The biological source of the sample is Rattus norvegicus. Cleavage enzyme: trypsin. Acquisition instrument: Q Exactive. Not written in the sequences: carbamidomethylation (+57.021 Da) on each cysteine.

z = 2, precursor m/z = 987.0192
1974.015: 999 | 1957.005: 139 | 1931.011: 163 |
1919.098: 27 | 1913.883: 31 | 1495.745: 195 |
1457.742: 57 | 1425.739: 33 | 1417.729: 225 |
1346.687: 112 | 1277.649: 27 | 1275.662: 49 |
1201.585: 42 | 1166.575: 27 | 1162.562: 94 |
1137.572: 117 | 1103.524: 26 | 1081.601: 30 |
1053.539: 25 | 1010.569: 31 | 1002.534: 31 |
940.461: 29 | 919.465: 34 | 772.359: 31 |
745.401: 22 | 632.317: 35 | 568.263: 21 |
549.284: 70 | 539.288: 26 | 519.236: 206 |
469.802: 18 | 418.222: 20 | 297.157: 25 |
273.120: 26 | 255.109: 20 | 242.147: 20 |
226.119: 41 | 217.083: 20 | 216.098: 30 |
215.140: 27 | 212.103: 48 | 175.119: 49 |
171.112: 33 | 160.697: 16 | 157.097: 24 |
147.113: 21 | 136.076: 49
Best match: LGNTGIAALCSGLLLPSCR (0.99)
Modified residues: only the fixed ones; Backbone bonds with an ion: 10 of 18; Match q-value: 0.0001; From protein: Ribonuclease inhibitor (Rnh1, P29315); Protein's organism: Rattus norvegicus
Marked peaks: y1 175.119, y4 519.236, y5 632.317, y6 745.401, y9 1002.534, y10 1162.562, y11 1275.662, y12 1346.687, y13 1417.729, b2 171.112, b6-NH3 539.288, int. GIA 242.147, int. GNT-H2O 255.109, int. GNT 273.120